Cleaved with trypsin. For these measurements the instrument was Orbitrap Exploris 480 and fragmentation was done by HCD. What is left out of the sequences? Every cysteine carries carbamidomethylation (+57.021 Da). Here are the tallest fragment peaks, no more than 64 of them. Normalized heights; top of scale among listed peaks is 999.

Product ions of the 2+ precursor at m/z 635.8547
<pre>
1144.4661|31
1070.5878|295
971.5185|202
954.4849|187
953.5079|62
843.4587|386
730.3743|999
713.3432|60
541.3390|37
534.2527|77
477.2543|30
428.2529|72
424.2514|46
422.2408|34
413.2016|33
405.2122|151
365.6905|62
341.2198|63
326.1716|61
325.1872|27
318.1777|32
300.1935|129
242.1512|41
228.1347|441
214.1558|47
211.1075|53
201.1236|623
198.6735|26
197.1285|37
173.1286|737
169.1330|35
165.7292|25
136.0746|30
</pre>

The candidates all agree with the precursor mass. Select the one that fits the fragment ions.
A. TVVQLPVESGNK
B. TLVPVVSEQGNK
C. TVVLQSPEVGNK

Final answer: A, TVVQLPVESGNK.

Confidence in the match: 0.99
Ion assignments: {"169.1330": "internal-PV-28", "173.1286": "a2", "197.1285": "internal-PV", "201.1236": "b2", "214.1558": "internal-QL-28", "228.1347": "internal-VQ", "242.1512": "internal-QL", "300.1935": "b3", "318.1777": "y3", "326.1716": "internal-PVE", "341.2198": "internal-VQL", "365.6905": "y7^2", "405.2122": "y4", "413.2016": "internal-PVES", "428.2529": "b4", "477.2543": "y9-18^2", "534.2527": "y5", "541.3390": "b5", "713.3432": "y7-17", "730.3743": "y7", "843.4587": "y8", "953.5079": "y9-18", "954.4849": "y9-17", "971.5185": "y9", "1070.5878": "y10"}